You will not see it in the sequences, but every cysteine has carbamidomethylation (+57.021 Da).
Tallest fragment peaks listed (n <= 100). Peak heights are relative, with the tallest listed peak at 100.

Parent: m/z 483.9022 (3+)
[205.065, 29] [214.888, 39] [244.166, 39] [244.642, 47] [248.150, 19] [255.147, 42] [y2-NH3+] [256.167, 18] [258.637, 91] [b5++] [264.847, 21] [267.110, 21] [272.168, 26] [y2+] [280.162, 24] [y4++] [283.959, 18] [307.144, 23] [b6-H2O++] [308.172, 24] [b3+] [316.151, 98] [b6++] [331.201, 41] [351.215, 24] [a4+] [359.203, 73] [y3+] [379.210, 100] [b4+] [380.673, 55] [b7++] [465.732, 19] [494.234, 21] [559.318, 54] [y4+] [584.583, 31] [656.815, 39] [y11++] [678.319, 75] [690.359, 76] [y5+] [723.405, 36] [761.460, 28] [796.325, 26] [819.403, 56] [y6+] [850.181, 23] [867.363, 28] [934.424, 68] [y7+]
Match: HGLAHDEMK(lac)SPR - leaning
Measured neutral mass: 1448.685 Da

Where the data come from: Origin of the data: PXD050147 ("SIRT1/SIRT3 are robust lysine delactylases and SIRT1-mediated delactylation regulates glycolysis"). The sample under study is from Homo sapiens. The sample: strain: HepG2; material: cells; health: hepatoblastoma; genotype: SIRT1 knockout; extract: lysine lactylation peptide enrichment (pan anti-Kla). Digestion was done with trypsin. These are HCD spectra acquired on Q Exactive HF.